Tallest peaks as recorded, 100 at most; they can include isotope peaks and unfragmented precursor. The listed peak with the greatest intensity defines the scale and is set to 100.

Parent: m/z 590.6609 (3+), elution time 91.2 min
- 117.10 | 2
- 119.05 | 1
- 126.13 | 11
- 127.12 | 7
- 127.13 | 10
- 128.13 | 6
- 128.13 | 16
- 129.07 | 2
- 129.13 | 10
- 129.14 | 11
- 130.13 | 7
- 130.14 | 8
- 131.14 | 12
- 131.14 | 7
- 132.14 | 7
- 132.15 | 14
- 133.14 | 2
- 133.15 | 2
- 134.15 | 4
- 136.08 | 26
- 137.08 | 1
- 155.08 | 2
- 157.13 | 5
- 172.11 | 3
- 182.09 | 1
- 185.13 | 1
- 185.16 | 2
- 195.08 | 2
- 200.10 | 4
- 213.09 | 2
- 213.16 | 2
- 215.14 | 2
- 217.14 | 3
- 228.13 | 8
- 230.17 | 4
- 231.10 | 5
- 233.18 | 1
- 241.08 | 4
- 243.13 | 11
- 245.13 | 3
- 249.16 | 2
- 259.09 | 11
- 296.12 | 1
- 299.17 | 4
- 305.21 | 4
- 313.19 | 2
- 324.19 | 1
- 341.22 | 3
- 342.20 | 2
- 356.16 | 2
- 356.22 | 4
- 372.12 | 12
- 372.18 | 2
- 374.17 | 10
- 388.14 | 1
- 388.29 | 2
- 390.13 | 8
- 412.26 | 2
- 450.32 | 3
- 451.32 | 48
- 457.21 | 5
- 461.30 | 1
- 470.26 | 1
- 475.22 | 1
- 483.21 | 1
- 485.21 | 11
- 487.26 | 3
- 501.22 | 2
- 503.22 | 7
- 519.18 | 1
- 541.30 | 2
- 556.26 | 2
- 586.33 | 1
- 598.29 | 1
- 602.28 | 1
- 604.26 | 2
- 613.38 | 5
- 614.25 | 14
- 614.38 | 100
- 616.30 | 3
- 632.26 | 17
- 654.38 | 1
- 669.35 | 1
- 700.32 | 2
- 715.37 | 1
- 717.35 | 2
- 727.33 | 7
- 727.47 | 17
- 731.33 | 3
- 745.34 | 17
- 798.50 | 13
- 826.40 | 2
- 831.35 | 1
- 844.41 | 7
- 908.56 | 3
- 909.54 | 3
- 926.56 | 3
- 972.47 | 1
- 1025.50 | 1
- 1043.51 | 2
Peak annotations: 451.32 is y1 +K(+304.21); 614.38 is y2 +Y; 727.47 is y3 +I; 798.50 is y4 +A; 926.56 is y5 +Q; 259.09 is b2 +EE; 390.13 is b3 +M; 503.22 is b4 +L; 632.26 is b5 +E; 745.34 is b6 +I; 844.41 is b7 +V; 972.47 is b8 +Q; 1043.51 is b9 +A; 909.54 is y5-NH3; 241.08 is b2-H2O; 372.12 is b3-H2O; 485.21 is b4-H2O; 614.25 is b5-H2O; 727.33 is b6-H2O; 826.40 is b7-H2O; 1025.50 is b9-H2O; 231.10 is a2; 475.22 is a4; 604.26 is a5; 717.35 is a6; 157.13 is int. AI-CO; 172.11 is int. QA-CO; 185.13 is int. AI; 185.16 is int. IV-CO; 200.10 is int. QA; 213.16 is int. IV; 215.14 is int. LE-CO; 217.14 is int. ML-CO; 228.13 is int. VQ; 243.13 is int. LE; 245.13 is int. ML; 299.17 is int. VQA; 313.19 is int. QAI; 324.19 is int. EIV-H2O; 341.22 is int. IVQ; 342.20 is int. EIV; 356.16 is int. EML-H2O; 356.22 is int. LEI; 374.17 is int. EML; 412.26 is int. IVQA; 470.26 is int. EIVQ; 487.26 is int. MLEI; 136.08 is immonium Y; 305.21 is whole tag; 126.13 is reporter ion; 127.12 is reporter ion; 127.13 is reporter ion; 128.13 is reporter ion; 128.13 is reporter ion; 129.13 is reporter ion; 129.14 is reporter ion; 130.13 is reporter ion; 130.14 is reporter ion; 131.14 is reporter ion; 131.14 is reporter ion; 132.14 is reporter ion; 132.15 is reporter ion; 133.14 is reporter ion; 133.15 is reporter ion; 134.15 is reporter ion; 137.08 is immonium Y 13C
Peptide: EEMLEIVQAIYK(+304.21) - 0.99
Molecular formula: C74[13C]7H133N15[15N]2O24S; Calculated monoisotopic mass: 1768.9606 Da; Precursor error: +0.2 ppm; Explained intensity: 89%; Protein: Neuron-specific calcium-binding protein hippocalcin (Hpca, P84076); Taxon: Rattus norvegicus; Order not fixed by the main ion series: none

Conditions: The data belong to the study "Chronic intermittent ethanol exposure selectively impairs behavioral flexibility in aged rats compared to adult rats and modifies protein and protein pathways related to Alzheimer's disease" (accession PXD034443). Sample: Rattus norvegicus. The proteins were cleaved with trypsin. Acquisition instrument: Q Exactive HF.